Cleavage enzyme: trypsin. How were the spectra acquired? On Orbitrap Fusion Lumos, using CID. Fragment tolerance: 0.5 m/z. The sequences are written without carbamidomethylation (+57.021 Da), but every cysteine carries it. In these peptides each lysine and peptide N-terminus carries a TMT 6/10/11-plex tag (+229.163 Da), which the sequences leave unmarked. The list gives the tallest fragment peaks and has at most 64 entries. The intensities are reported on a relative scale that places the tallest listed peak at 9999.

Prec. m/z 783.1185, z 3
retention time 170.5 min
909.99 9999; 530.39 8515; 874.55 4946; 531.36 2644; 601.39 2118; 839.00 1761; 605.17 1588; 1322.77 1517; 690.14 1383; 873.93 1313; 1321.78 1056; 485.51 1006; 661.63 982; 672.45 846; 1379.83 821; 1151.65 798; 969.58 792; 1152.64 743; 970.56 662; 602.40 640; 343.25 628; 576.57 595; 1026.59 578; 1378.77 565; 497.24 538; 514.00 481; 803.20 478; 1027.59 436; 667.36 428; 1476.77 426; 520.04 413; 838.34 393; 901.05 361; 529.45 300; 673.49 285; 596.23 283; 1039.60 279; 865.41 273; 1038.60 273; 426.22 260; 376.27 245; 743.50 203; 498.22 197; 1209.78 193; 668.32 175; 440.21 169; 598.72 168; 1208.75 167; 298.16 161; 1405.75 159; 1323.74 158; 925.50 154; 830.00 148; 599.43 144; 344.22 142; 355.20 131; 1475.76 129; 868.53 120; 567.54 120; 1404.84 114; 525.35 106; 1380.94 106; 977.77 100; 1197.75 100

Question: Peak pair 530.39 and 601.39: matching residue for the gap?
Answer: Difference 71.00, in line with alanine (A) (residue mass 71.04).

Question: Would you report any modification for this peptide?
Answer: Negative.

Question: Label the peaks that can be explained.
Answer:
376.27	y1
530.39	y3
601.39	y4
672.45	y5
743.50	y6
969.58	y8
485.51	y8++
1026.59	y9
514.00	y9++
343.25	b1
497.24	b3
925.50	b8
1038.60	b9
1151.65	b10
576.57	b10++
1208.75	b11
605.17	b11++
1321.78	b12
661.63	b12++
1378.77	b13
690.14	b13++
803.20	b15++
873.93	b17++
909.99	b18++
498.22	b3 M+1
531.36	y3 M+1
602.40	y4 M+1
673.49	y5 M+1
1027.59	y9 M+1

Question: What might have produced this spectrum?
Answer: LPGEGNAGLLGLGPEAAAPGK - very strong

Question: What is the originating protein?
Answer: Bromodomain-containing protein 2 (BRD2, P25440), residues 11 to 31.